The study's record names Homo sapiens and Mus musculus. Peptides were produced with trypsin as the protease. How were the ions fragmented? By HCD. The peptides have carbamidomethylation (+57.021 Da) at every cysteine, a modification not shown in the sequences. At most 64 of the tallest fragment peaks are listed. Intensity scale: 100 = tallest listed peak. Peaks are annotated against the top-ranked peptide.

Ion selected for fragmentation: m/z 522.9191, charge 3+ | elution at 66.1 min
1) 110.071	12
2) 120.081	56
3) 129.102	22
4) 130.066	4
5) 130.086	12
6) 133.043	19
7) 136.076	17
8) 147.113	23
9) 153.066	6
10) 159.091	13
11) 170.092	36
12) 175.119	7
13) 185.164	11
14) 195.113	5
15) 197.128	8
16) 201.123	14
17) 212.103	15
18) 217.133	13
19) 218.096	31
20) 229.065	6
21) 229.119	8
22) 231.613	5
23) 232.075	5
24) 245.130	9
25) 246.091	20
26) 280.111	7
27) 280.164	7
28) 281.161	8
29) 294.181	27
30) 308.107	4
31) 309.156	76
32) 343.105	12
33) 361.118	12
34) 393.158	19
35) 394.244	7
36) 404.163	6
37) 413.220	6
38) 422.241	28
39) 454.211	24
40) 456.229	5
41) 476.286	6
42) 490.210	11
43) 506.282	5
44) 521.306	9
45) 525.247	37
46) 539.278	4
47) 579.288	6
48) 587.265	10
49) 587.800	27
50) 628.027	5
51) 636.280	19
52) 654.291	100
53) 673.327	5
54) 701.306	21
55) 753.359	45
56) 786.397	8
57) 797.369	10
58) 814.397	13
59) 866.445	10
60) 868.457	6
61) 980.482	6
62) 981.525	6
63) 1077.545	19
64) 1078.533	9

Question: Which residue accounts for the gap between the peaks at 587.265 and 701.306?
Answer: Spacing 114.041 -> asparagine (N), residue mass 114.043.

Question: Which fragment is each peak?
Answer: 147.113 (y1 +K) | 294.181 (y2 +F) | 454.211 (y3 +C) | 525.247 (y4 +A) | 654.291 (y5 +E) | 753.359 (y6 +V) | 866.445 (y7 +L) | 980.482 (y8 +N) | 1077.545 (y9 +P) | 539.278 (y9²⁺) | 587.800 (y10²⁺ +P) | 246.091 (b2 +NM) | 393.158 (b3 +F) | 490.210 (b4 +P) | 587.265 (b5 +P) | 701.306 (b6 +N) | 814.397 (b7 +L) | 129.102 (y1-H2O) | 130.086 (y1-NH3) | 636.280 (y5-H2O) | 579.288 (y10-NH3²⁺) | 229.065 (b2-NH3) | 797.369 (b7-NH3) | 218.096 (a2) | 786.397 (a7) | 195.113 (internal-PP) | 201.123 (internal-VE-CO) | 212.103 (internal-PN) | 217.133 (internal-FP-CO) | 229.119 (internal-VE) | 232.075 (internal-AC) | 245.130 (internal-FP) | 280.111 (internal-CF-CO) | 308.107 (internal-CF) | 309.156 (internal-PPN) | 343.105 (internal-EAC-H2O) | 361.118 (internal-EAC) | 422.241 (internal-PPNL) | 521.306 (internal-PPNLV) | 120.081 (imm F) | 133.043 (imm C(cam))

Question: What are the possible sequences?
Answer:
1. NMFPPNLVEACFK (0.99)

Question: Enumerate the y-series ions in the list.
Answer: y1, y2, y3, y4, y5, y6, y7, y8, y9 and y10.

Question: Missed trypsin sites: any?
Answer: Missed cleavages: none.

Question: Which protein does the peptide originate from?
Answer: Excitatory amino acid transporter 4 (SLC1A6, P48664, Homo sapiens), residues 184 to 196 (shared; other genes: 3).